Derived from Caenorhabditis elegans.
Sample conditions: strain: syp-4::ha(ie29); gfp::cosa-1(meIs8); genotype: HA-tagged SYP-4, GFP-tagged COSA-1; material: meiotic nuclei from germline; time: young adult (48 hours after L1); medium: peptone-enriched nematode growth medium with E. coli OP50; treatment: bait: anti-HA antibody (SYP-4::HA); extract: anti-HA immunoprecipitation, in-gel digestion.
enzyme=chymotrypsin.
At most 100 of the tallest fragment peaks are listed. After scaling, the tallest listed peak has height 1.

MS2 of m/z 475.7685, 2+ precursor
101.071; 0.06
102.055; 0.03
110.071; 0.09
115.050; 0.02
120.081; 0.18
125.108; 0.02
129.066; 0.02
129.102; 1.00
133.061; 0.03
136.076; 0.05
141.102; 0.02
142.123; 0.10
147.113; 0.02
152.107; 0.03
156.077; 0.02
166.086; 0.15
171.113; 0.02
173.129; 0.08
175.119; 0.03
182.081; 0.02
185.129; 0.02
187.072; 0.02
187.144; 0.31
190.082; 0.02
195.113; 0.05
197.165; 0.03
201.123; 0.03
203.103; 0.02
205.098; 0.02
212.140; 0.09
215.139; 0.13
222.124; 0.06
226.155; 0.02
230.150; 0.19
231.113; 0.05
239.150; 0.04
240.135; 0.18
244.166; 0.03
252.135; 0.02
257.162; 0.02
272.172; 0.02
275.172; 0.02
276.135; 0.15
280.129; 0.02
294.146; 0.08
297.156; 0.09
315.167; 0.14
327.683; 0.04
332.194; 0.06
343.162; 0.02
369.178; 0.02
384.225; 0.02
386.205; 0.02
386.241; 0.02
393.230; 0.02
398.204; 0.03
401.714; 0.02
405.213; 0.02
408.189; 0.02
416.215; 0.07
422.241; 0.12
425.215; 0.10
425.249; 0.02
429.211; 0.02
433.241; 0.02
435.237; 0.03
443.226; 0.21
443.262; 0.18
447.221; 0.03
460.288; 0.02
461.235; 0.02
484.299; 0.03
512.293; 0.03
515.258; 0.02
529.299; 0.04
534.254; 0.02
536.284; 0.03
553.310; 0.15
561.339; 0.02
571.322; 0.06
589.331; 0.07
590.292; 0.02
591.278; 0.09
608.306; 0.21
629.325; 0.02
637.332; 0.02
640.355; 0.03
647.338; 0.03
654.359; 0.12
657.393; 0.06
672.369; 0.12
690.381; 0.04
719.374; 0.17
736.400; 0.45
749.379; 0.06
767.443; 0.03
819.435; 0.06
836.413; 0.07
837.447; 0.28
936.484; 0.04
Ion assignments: 736.400 (y6), 187.144 (a2), 837.447 (y7), 608.306 (y5), 443.226 (internal GEKQ), 443.262 (internal KGEK), 120.081 (imm. F), 719.374 (y6-NH3), 166.086 (y1), 276.135 (y2-H2O), 315.167 (internal KGE), 215.139 (b2), 422.241 (y3), 591.278 (y5-NH3), 297.156 (internal KGE-H2O), 294.146 (y2), 416.215 (internal TKGE), 657.393 (b6), 101.071 (imm. Q), 819.435 (y7-H2O), 529.299 (b5), 102.055 (imm. E), 767.443 (b7-H2O), 405.213 (y3-NH3), 534.254 (y4-NH3), 590.292 (y5-H2O), 384.225 (b7-H2O²⁺), 393.230 (b7²⁺), 386.205 (internal EKQ)
Best candidate: ITKGEKQF
Estimated probability: 99%
Not ruled out: none
Mods: none
Molecular formula: C43H71N11O13
Theoretical neutral mass: 949.5233 Da
Precursor error: -0.9 ppm
Bonds covered: 6 of 7
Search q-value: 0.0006
Taxon: Caenorhabditis elegans
Order taken from the database: G4-E5